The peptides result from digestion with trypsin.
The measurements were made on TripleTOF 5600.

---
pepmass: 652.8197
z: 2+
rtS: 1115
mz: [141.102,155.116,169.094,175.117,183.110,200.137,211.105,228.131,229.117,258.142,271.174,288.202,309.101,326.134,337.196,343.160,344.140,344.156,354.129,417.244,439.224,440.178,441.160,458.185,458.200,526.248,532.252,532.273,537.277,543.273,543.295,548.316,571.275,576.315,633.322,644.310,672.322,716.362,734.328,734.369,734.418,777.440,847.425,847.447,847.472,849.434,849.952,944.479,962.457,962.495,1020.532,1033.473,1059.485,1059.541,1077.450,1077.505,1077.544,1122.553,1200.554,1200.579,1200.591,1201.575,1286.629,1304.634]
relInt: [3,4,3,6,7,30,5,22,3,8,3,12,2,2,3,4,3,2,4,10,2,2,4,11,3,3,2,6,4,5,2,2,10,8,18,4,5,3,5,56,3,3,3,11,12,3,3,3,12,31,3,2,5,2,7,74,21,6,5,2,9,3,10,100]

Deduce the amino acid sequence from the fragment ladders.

With m/z 652.8197 and charge 2+, the precursor has a neutral mass of 1303.625 Da.

The y series goes from the C-terminus, and its starting value is water plus a proton (19.018):
y1 175.117: +156.099 = R
y2 288.202: +113.085 = L/I
y3 417.244: +129.042 = E
y4 532.273: +115.029 = D
y5 633.322: +101.049 = T
y6 734.369: +101.047 = T
y7 847.447: +113.078 = L/I
y9 1077.505: +230.058 = a gap consistent with D + D
Last y ion to whole peptide (MH+): 227.13 = tentatively A + R, or L/I + N, or Q + V, order unknown

The b ladder begins at 1.007 (a proton) and is read from the N-terminus:
b2 228.131: +227.124 = tentatively A + R, or L/I + N, or Q + V, order unknown
b3 343.160: +115.029 = D
b4 458.185: +115.025 = D
b5 571.275: +113.090 = L/I
b6 672.322: +101.047 = T

The steps fix [227.124]DDLTTDELR, where a mass stands for residues that they leave open. Each L may be isoleucine.

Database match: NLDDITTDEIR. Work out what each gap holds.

- NL: calculated 227.127, observed 227.124
Its calculated mass is 1303.626 Da, and the precursor gives 1303.625.

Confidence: 0.99
Marked peaks:
  175.117 y1
  200.137 a2
  211.105 b2-17
  228.131 b2
  229.117 int LD
  271.174 y2-17
  288.202 y2
  326.134 b3-17
  343.160 b3
  417.244 y3
  440.178 b4-18
  441.160 b4-17
  458.185 b4
  532.273 y4
  543.273 a5
  571.275 b5
  633.322 y5
  644.310 parent-17(2+)
  672.322 b6
  716.362 y6-18
  734.369 y6
  847.447 y7
  944.479 y8-18
  962.495 y8
  1059.485 y9-18
  1077.505 y9
  1304.634 parent